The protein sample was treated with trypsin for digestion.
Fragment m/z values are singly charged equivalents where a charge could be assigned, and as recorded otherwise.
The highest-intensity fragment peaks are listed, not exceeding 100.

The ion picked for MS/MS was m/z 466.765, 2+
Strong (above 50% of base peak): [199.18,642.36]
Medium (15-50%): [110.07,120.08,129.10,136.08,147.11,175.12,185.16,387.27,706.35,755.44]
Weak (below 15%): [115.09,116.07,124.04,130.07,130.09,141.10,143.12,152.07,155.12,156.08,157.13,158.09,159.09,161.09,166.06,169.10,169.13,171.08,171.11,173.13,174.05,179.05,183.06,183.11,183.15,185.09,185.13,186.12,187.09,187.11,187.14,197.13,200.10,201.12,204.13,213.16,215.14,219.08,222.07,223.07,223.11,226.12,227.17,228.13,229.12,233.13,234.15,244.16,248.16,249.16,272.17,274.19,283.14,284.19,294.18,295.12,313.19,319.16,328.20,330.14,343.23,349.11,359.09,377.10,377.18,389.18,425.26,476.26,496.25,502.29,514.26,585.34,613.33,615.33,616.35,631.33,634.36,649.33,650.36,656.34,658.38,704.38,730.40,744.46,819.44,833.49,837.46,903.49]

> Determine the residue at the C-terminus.
That is arginine (R).

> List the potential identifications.
LLGM(ox)DLVR (confidence 0.99)

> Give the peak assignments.
175.12,y1
274.19,y2
387.27,y3
649.33,y5
706.35,y6
819.44,y7
227.17,b2
284.19,b3
158.09,y1-NH3
585.34,y5-CH4SO
642.36,y6-CH4SO
755.44,y7-CH4SO
199.18,a2

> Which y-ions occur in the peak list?
y1, y2, y3, y5, y6 and y7.

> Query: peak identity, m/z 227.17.
The identity of the m/z 227.17 peak is b2: the first 2 residues (LL), charge 1+.